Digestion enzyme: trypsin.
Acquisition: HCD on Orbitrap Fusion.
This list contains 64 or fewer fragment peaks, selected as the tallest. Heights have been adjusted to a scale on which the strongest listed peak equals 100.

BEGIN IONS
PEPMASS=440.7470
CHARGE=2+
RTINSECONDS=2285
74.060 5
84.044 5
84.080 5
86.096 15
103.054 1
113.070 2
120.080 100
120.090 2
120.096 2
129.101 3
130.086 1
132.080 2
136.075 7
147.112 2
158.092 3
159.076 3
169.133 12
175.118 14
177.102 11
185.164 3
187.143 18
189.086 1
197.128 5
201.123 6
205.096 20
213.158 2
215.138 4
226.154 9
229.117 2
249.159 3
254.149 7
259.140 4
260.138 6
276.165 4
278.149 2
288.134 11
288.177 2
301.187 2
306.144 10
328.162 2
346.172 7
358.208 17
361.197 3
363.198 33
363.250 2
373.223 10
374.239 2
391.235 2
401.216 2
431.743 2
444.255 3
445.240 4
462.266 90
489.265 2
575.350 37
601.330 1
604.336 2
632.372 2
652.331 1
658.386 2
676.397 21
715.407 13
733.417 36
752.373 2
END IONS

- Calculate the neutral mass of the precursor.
  Taking the proton mass 1.00728 off the m/z and then multiplying by 2 gives 879.479 Da.

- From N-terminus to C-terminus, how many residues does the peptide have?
  Number of residues: 8.

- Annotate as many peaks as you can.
  175.118 y1
276.165 y2
363.198 y3
462.266 y4
575.350 y5
288.177 y5^2
676.397 y6
733.417 y7
205.096 b2
306.144 b3
158.092 y1-17
259.140 y2-17
346.172 y3-17
444.255 y4-18
445.240 y4-17
658.386 y6-18
715.407 y7-18
358.208 y7-18^2
288.134 b3-18
401.216 b4-18
177.102 a2
278.149 a3
431.743 precursor-18^2
159.076 int. GT
185.164 int. IV-28
187.143 int. TI-28
189.086 int. ST
197.128 int. TI-18
213.158 int. IV
215.138 int. TI
74.060 imm(T)
86.096 imm(L/I)
120.080 imm(F)

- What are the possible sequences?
    FGTIVSTR (0.99)

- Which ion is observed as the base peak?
  It is imm(F) at m/z 120.080: the immonium ion of phenylalanine.

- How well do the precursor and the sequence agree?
  The calculated value is m/z 440.7480, and the resulting error is -2.2 ppm.

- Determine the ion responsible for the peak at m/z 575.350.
  m/z 575.350 is assigned as y5, that is, the last 5 residues (IVSTR), charge 1+.